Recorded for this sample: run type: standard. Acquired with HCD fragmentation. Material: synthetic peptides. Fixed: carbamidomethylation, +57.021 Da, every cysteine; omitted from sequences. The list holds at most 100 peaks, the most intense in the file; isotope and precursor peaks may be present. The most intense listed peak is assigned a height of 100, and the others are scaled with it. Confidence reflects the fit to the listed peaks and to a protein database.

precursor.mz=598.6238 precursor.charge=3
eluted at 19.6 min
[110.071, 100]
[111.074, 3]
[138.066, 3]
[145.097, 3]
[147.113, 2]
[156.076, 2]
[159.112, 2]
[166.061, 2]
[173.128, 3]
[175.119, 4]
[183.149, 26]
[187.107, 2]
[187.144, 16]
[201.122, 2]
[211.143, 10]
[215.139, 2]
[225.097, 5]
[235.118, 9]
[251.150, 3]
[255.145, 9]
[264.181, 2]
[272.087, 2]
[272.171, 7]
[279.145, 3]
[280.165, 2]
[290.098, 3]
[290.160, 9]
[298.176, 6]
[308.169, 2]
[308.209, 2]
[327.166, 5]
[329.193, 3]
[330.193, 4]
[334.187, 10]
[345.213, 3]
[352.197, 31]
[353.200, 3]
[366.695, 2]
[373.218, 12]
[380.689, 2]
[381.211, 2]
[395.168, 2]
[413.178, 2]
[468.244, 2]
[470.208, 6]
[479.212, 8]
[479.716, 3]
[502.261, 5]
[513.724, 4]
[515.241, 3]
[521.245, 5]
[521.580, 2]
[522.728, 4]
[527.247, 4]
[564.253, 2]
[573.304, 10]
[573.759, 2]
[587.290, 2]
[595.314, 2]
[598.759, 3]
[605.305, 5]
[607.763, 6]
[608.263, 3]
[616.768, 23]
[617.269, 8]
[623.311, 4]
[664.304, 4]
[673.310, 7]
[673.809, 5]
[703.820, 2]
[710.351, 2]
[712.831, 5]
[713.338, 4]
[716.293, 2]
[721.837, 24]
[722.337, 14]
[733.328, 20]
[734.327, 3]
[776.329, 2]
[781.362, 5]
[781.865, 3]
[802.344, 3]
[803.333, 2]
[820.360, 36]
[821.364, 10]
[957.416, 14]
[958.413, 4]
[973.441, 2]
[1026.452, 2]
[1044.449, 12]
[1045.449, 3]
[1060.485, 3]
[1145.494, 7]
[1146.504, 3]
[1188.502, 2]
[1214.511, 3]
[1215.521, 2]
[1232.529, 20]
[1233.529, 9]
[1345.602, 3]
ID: TLHPISTSHSCAETPR, 99%
PTMs: only the fixed ones | Chemical formula: C74H120N24O26S | Error: -1.7 ppm
Labelled peaks:
| m/z | ion |
|---|---|
| 110.071 | H immonium |
| 111.074 | H immonium isotope |
| 173.128 | internal-IS-28 |
| 175.119 | y1 |
| 183.149 | internal-PI-28 |
| 187.144 | a2 |
| 201.122 | internal-IS |
| 211.143 | internal-PI |
| 215.139 | b2 |
| 225.097 | internal-SH |
| 235.118 | internal-HP |
| 251.150 | internal-LH |
| 255.145 | y2-17 |
| 272.171 | y2 |
| 280.165 | internal-PIS-18 |
| 298.176 | internal-PIS |
| 334.187 | b3-18 |
| 352.197 | b3 |
| 353.200 | b3 isotope |
| 373.218 | y3 |
| 413.178 | internal-STSH |
| 470.208 | y8-18^2 |
| 479.212 | y8^2 |
| 479.716 | y8^2 isotope |
| 502.261 | y4 |
| 513.724 | y9-18^2 |
| 522.728 | y9^2 |
| 527.247 | y14^3 |
| 607.763 | y11-18^2 |
| 608.263 | y11-18^2 isotope |
| 616.768 | y11^2 |
| 617.269 | y11^2 isotope |
| 623.311 | internal-PISTSH |
| 664.304 | y12-18^2 |
| 673.310 | y12^2 |
| 673.809 | y12^2 isotope |
| 712.831 | y13-18^2 |
| 713.338 | y13-18^2 isotope |
| 721.837 | y13^2 |
| 722.337 | y13^2 isotope |
| 733.328 | y6 |
| 734.327 | y6 isotope |
| 781.362 | y14-18^2 |
| 781.865 | y14-18^2 isotope |
| 802.344 | y7-18 |
| 803.333 | y7-17 |
| 820.360 | y7 |
| 821.364 | y7 isotope |
| 957.416 | y8 |
| 958.413 | y8 isotope |
| 1044.449 | y9 |
| 1045.449 | y9 isotope |
| 1145.494 | y10 |
| 1146.504 | y10 isotope |
| 1214.511 | y11-18 |
| 1215.521 | y11-18 isotope |
| 1232.529 | y11 |
| 1233.529 | y11 isotope |
| 1345.602 | y12 |